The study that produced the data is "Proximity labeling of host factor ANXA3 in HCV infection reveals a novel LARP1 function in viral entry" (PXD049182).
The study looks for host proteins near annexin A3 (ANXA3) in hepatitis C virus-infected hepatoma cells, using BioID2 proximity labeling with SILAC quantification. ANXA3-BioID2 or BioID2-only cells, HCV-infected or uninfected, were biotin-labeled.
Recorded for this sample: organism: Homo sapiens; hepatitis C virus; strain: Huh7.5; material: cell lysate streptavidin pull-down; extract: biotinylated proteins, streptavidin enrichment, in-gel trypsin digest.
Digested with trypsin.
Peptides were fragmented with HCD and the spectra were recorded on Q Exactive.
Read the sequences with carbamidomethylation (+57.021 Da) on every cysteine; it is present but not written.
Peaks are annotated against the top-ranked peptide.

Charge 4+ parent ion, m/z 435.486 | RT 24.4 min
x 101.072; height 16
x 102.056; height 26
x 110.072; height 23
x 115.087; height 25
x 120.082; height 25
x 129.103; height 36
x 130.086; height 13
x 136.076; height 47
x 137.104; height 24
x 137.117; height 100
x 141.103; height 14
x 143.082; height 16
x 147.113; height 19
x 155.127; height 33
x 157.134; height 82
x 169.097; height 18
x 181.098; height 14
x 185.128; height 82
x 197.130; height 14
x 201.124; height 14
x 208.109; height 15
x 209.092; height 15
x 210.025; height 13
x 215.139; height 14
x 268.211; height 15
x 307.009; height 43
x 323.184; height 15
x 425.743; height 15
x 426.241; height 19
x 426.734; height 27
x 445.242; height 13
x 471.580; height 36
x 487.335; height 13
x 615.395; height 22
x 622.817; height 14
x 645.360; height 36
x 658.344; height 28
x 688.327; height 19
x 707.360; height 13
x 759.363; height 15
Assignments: y1+ +K(+8.01) = 155.127, y10++ = 622.817, y11++ +A = 658.344, y12+++ +P = 471.580, b2+ +AL = 185.128, y1-H2O+ = 137.117, a2+ = 157.134, immonium E = 102.056
Proposed peptides:
* ALAAPAAEEK(+8.01)EEAR(+10.01)EK(+8.01) (0.60)
* other (0.40)